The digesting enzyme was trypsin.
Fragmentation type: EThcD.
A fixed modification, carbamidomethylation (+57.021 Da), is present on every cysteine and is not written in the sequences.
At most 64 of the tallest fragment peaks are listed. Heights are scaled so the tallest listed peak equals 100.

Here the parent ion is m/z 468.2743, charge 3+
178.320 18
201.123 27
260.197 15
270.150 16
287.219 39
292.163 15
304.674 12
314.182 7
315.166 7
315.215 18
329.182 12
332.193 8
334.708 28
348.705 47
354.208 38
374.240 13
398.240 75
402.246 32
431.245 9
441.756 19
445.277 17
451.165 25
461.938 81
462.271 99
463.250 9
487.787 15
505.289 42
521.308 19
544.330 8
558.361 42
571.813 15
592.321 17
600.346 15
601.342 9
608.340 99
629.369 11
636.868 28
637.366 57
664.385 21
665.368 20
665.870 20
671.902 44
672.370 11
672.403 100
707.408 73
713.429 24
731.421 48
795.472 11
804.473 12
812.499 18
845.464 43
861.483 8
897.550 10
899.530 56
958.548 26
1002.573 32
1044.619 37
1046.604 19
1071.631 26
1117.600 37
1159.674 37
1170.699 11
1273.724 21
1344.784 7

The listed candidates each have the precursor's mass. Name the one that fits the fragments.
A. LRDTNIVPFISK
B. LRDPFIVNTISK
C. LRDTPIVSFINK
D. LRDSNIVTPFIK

Choice C (LRDTPIVSFINK). A count of matched b, y, c and z ions gives 6 for A, 6 for B, 26 for C and 7 for D.

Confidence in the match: firm
Peak annotations:
mz,ion
287.219,c2
292.163,b5^2+
304.674,y5^2+
348.705,b6^2+
354.208,y6^2+
374.240,y3
398.240,b7^2+
402.246,c3
441.756,b8^2+
462.271,parent-H2O^3+
505.289,z4
521.308,y4
592.321,z5
600.346,c5
608.340,y5
637.366,c11^2+
707.408,y6
713.429,c6
795.472,b7
804.473,z7
812.499,c7
899.530,c8
1002.573,z9
1046.604,c9
1117.600,z10
1159.674,c10
1273.724,c11